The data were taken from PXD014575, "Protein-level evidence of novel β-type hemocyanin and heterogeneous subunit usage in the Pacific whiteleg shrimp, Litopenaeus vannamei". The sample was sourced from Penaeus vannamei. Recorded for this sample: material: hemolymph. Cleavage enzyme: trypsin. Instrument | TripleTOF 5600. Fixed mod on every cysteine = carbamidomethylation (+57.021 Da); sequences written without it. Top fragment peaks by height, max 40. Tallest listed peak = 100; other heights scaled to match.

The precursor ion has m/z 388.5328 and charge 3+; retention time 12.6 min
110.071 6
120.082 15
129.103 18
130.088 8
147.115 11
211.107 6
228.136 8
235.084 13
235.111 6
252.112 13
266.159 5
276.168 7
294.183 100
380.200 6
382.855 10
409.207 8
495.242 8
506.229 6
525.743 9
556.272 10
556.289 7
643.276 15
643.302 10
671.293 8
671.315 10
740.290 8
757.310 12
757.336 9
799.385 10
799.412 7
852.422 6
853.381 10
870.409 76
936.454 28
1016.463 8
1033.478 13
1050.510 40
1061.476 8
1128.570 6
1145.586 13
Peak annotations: 147.115 [y1+], 294.183 [y2+], 409.207 [y3+], 556.272 [y4+], 671.293 [y5+], 799.412 [y6+], 936.454 [y7+], 1050.510 [y8+], 228.136 [b2+], 870.409 [b7+], 129.103 [y1-H2O+], 130.088 [y1-NH3+], 1033.478 [y8-NH3+], 211.107 [b2-NH3+], 853.381 [b7-NH3+], 382.855 [precursor-NH3+++], 252.112 [int NH], 266.159 [int HK], 506.229 [int KDFD], 110.071 [Imm-H], 120.082 [Imm-F]
Shortlist: {"LNHKDFDFK": "99%"}
Calculated monoisotopic mass: 1162.5771 Da | Intensity explained: 70% | Bonds covered: 8 of 8 | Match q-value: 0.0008